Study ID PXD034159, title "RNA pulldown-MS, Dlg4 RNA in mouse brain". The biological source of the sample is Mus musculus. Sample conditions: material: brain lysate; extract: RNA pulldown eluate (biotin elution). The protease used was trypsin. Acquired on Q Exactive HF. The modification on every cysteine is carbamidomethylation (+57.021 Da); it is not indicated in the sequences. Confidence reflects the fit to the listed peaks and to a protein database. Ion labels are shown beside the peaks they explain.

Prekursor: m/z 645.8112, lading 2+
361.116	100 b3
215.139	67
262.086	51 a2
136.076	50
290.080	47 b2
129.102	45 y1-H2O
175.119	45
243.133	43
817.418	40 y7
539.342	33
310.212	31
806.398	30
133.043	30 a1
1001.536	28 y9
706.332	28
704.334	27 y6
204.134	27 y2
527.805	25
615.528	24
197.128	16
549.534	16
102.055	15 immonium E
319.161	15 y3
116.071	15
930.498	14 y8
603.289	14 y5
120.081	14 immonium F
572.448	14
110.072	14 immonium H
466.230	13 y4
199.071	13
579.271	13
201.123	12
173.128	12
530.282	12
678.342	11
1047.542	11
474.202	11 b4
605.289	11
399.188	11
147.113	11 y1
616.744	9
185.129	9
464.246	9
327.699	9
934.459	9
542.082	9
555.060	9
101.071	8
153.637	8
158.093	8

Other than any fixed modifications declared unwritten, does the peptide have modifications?
Yes. To report: deamidation on N9.

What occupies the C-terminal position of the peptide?
K = lysine.

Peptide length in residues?
11 amino acid residues.

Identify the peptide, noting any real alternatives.
CEAIITHFN[Deamidated]GK
Certainty: secure, 98%

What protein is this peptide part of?
RNA-binding motif, single-stranded-interacting protein 2 (Rbms2, Q8VC70), residues 190 to 200.